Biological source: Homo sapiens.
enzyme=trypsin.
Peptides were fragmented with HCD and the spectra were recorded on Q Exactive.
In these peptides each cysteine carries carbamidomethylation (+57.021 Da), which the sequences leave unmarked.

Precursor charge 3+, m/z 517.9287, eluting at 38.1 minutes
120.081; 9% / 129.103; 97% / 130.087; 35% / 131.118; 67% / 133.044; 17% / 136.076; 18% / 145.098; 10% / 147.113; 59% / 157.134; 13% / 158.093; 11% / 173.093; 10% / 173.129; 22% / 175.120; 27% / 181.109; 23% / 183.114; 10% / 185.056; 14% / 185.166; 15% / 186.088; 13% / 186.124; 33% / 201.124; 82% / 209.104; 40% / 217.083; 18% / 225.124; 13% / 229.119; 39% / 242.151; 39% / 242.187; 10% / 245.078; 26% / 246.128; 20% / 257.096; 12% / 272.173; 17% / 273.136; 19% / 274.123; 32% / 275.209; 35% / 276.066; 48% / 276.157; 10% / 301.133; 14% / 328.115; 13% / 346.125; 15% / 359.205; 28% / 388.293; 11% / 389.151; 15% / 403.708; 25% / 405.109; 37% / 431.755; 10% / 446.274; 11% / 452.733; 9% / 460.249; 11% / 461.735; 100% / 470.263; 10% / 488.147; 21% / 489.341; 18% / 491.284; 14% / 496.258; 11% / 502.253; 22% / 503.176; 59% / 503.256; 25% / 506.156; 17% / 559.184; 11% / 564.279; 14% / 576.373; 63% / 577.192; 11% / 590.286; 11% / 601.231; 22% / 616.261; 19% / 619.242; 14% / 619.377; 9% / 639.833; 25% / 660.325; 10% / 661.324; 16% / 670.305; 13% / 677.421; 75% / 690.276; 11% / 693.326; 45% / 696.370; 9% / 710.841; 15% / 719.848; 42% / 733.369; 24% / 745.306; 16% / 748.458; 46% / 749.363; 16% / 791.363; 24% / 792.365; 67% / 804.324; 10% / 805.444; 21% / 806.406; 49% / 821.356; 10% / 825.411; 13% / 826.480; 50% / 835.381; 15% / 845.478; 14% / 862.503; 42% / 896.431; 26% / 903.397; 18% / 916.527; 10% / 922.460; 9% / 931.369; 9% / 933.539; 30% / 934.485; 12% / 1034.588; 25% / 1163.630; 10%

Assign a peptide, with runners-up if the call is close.
ICDETANATSTLKK
How sure: 0.99

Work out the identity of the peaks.
y(1) 147.113
y(2) 275.209
y(3) 388.293
y(4) 489.341
y(5) 576.373
y(6) 677.421
y(7) 748.458
y(8) 862.503
y(8)++ 431.755
y(9) 933.539
y(10) 1034.588
y(11) 1163.630
y(12)++ 639.833
y(13)++ 719.848
b(2) 274.123
b(3) 389.151
b(5) 619.242
b(6) 690.276
b(7) 804.324
y(1)-H2O 129.103
y(1)-NH3 130.087
y(8)-NH3 845.478
y(13)-H2O++ 710.841
b(5)-H2O 601.231
a(2) 246.128
int DET-H2O 328.115
int DET 346.125
int CDE 405.109
int CDET 506.156
C(cam) immonium 133.044

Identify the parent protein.
Transcription termination factor 1 (TTF1, Q15361), residues 72 to 85.

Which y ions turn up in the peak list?
y1, y2, y3, y4, y5, y6, y7, y8, y9, y10, y11, y12 and y13.